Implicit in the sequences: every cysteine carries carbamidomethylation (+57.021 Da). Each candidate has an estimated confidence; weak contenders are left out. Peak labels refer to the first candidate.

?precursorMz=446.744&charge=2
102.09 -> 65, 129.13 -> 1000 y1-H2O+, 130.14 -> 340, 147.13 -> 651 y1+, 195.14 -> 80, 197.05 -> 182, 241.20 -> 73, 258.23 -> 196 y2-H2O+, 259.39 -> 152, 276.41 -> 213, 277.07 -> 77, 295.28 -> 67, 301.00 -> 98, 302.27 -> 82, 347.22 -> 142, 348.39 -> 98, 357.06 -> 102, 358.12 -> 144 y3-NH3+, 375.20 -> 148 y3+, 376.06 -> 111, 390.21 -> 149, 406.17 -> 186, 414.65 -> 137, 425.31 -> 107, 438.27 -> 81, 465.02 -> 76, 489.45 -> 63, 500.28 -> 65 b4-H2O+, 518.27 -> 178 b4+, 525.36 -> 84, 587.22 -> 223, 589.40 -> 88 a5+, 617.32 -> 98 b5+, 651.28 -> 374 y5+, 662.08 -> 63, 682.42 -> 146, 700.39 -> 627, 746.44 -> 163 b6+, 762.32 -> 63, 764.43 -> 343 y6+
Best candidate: KLM[Oxidation]EVEK
ID confidence: 98%
Next best: none in contention
Molecular formula: C38H69N9O13S; Share of listed intensity explained: 47%; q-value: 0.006; Observed mass: 891.473 Da

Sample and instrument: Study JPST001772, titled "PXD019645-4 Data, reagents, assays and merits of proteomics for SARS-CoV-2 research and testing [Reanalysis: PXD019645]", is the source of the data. Enzymatic digestion was performed using trypsin. MS/MS acquired on Orbitrap Fusion Lumos. Fragment tolerance: 0.5 m/z.